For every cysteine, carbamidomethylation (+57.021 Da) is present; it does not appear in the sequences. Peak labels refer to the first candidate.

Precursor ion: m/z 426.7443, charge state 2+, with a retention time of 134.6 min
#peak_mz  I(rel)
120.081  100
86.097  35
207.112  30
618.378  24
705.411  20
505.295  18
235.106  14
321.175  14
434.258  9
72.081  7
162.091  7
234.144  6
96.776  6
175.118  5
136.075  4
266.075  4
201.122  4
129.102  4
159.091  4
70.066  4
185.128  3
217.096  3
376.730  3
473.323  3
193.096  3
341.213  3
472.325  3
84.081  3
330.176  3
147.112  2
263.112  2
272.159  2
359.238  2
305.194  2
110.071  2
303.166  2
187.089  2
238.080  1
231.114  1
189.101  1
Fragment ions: 147.112 -> y1 +K | 234.144 -> y2 +S | 321.175 -> y3 +S | 434.258 -> y4 +L | 505.295 -> y5 +A | 618.378 -> y6 +L | 705.411 -> y7 +S | 235.106 -> b2 +FS | 129.102 -> y1-H2O | 303.166 -> y3-H2O | 217.096 -> b2-H2O | 330.176 -> b3-H2O | 207.112 -> a2 | 185.128 -> int LA | 201.122 -> int SL | 272.159 -> int SLA | 84.081 -> K-NH3 immonium | 86.097 -> L/I immonium | 120.081 -> F immonium
Proposed sequence: FSLALSSK
Match confidence: 99%
Elemental formula: C39H65N9O12; Precursor mass error: -1.4 ppm; Matched intensity: 81%; Backbone bonds with an ion: 7 of 7; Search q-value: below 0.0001; Order not shown by the fragments: none

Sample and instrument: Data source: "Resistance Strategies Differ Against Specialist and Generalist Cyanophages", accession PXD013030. The peptides result from digestion with trypsin. For these measurements the instrument was Q Exactive and fragmentation was done by HCD.